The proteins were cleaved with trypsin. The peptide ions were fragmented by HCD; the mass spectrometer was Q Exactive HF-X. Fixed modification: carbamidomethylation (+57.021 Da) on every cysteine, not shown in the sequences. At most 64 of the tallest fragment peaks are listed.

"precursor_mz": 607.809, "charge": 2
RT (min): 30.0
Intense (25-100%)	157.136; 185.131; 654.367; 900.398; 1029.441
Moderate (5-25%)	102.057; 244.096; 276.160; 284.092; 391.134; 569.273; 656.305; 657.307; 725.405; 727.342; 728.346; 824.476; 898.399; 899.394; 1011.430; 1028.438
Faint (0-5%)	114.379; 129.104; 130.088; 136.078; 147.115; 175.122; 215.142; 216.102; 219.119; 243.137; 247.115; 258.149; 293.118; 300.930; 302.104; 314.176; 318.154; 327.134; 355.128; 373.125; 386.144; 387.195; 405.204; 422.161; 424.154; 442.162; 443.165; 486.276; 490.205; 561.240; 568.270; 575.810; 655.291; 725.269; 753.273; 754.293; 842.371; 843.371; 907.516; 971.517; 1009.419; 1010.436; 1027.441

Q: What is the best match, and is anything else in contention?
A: NEM[Oxidation]VAPAPVDR, 0.90

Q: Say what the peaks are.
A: 654.37 y6, 725.41 y7, 391.13 b3, 824.48 y8, 102.06 imm E, 244.10 b2, 175.12 y1, 327.13 b3-CH4SO, 486.28 y4, 490.21 b4, 971.52 y9, 216.10 a2, 907.52 y9-CH4SO, 373.13 b3-H2O, 561.24 b5, 575.81 parent-CH4SO²⁺
Another precursor seems to contribute: ALEGDASYEEK, 2+, precursor 606.28. Ions: 147.12 y1, 185.13 b2, 276.16 y2, 314.18 b3, 405.20 y3, 568.27 y4, 898.40 y8, 1027.44 y9